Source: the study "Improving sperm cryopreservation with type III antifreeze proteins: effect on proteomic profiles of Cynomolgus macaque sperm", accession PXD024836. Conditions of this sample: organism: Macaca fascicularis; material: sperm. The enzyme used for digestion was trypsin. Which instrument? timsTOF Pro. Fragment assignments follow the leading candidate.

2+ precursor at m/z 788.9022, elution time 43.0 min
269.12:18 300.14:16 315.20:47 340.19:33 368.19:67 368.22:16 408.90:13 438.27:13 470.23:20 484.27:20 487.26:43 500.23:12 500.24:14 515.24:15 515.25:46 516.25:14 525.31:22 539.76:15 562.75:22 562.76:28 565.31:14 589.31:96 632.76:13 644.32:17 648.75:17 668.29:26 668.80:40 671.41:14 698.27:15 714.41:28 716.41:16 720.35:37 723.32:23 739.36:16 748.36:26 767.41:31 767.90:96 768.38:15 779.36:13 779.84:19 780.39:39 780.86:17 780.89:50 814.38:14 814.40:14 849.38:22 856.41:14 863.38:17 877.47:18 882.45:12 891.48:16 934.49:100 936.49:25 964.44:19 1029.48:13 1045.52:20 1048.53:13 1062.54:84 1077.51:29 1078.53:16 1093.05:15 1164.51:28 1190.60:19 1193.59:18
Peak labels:
y3: 315.20
y6: 714.41
y7: 877.47
y8: 934.49
y9: 1062.54
b3: 269.12
b4: 368.19
b5: 515.25
b8: 863.38
y9-NH3: 1045.52
a5: 487.26
p-NH3++: 780.39
p-NH3++ 13C: 780.89
Interpretation: GPNVFQGYLK(+43.01)DPAK
Confidence: 35%
Other possibilities: another sequence or form - 65%
Measured neutral mass: 1575.790 Da